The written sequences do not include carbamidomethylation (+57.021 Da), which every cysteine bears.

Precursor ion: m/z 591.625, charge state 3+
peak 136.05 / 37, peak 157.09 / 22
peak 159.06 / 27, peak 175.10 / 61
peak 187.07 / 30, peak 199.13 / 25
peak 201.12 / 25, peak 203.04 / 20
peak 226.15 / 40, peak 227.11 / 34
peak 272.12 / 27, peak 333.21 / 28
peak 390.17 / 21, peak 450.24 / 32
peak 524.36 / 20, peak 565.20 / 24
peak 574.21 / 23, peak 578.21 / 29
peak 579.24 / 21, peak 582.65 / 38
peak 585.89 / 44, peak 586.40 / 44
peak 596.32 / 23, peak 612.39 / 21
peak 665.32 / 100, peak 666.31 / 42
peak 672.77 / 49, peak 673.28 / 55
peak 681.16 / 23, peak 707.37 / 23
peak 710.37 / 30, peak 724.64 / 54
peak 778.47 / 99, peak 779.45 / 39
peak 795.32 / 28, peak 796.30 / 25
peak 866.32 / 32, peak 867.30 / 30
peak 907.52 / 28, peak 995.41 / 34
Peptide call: KYEEMNAEISQFKR (high)
Elemental formula: C77H121N21O25S | Theoretical neutral mass: 1771.8563 Da | Explained intensity: 50% | Bond coverage: 9 of 13 | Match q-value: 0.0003 | Protein match: Guanylate-binding protein 6 (GBP6, Q6ZN66) | Protein's organism: Homo sapiens | Stretches of unproven order: K1-E4, F12-K13
Annotation: y1 at 175.10, y3 at 450.24, y4 at 578.21, y5 at 665.32, y5^2 at 333.21, y6 at 778.47, y7 at 907.52, y10^2 at 612.39, b5 at 681.16, b6 at 795.32, b7 at 866.32, b8 at 995.41, y1-H2O at 157.09, prec-H2O^3 at 585.89, Imm-Y at 136.05, y5 13C at 666.31, y6 13C at 779.45

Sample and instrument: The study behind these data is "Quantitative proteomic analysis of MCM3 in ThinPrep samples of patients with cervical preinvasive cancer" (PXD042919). The sample was prepared from Homo sapiens. Conditions of this sample: material: cervical cytology cells (ThinPrep liquid-based sample); method: Orbitrap Fusion Lumos, DDA. The peptides come from proteins digested with trypsin. Expect fragment mass errors of up to 0.5 m/z.